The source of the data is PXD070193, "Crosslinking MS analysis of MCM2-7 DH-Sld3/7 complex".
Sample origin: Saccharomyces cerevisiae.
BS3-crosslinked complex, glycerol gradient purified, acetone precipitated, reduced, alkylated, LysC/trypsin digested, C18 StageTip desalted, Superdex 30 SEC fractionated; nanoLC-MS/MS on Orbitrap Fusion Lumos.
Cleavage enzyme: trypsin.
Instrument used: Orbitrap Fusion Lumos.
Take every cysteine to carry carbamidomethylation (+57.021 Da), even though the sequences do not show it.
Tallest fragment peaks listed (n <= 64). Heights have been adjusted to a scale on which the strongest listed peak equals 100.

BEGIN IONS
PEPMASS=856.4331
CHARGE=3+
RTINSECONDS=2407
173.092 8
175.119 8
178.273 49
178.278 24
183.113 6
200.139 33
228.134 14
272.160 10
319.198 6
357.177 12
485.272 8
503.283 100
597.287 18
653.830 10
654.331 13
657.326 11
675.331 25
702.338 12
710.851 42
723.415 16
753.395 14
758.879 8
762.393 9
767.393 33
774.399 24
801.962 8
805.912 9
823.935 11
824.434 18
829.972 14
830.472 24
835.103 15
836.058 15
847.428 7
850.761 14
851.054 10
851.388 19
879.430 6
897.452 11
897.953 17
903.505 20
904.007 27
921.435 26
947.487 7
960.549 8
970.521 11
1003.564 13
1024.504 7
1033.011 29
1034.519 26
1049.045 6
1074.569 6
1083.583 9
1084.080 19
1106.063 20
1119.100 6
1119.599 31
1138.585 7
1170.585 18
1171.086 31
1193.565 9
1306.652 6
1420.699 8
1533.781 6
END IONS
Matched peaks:
319.198  y3+ +TAK
503.283  y5+ +PS
675.331  y7+ +GD
774.399  y8+ +V
921.435  y9+ +M[Oxidation]
1034.519  y10+ +L
1049.045  y20++
1106.063  y21++ +N
1170.585  y22++ +E
228.134  b2+ +NL
357.177  b3+ +E
1193.565  b11+
597.287  b11++
1306.652  b12+ +I
653.830  b12++
1420.699  b13+ +N
710.851  b13++
1533.781  b14+ +I
767.393  b14++
823.935  b15++ +L
897.452  b16++ +M[Oxidation]
1033.011  b19++ +VGD
485.272  y5-H2O+
657.326  y7-H2O+
970.521  y10-CH4SO+
1138.585  y22-CH4SO++
702.338  b13-NH3++
758.879  b14-NH3++
1024.504  b19-NH3++
200.139  a2+
835.103  precursor-CH4SO+++
850.761  precursor-NH3+++
173.092  internal TA
654.331  b12++ iso1
824.434  b15++ iso1
897.953  b16++ iso1
1171.086  y22++ iso1
Hits:
- NLENGSHLRGDINILM[Oxidation]VGDPSTAK (99%)
Mods: oxidation on M16
Intensity explained: 63%
Bonds covered: 12 of 23
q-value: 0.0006
Neutral mass: 2566.277 Da
Order not fixed by the main ion series: N1-L2, G5-D11, G18-D19, P20-S21, T22-K24